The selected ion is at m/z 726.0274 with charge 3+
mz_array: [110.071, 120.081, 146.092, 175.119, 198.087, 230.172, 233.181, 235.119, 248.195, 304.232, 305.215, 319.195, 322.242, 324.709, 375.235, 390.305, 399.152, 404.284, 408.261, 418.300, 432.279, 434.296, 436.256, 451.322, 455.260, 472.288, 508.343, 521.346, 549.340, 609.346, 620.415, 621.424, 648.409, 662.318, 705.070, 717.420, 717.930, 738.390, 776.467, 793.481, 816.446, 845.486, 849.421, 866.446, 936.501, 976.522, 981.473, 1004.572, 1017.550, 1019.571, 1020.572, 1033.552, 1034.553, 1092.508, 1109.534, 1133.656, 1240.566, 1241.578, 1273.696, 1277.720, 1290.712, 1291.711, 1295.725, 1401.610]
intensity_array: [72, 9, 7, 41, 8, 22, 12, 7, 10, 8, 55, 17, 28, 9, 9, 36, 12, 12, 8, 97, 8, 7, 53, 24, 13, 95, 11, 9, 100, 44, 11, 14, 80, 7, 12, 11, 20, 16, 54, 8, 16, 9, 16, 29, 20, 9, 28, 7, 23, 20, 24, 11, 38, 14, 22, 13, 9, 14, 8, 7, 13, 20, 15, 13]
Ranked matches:
#1 (+304.21)-MLVQC(+57.02)MQDQEHPSIR (confidence 99%)
Calculated mass: 2175.0560 Da; Share of listed intensity explained: 56%; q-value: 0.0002; From protein: Importin-5 (IPO5, O00410); Protein positions: 176-190; Neutral mass: 2175.060 Da
Peak identities: H immonium (110.071), y1 (175.119), internal-HP (235.119), whole tag (305.215), y3 (375.235), a1 (408.261), b1 (436.256), y4-NH3 (455.260), y4 (472.288), a2 (521.346), b2 (549.340), y5 (609.346), a3 (620.415), b3 (648.409), y6 (738.390), b4 (776.467), y7-NH3 (849.421), y7 (866.446), b5 (936.501), y8 (981.473), y9-NH3 (1092.508), y9 (1109.534), y10 (1240.566), y10 M+1 (1241.578)

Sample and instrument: Source species: Homo sapiens. Sample conditions: material: cells. The protease here was trypsin. Fragmentation | HCD.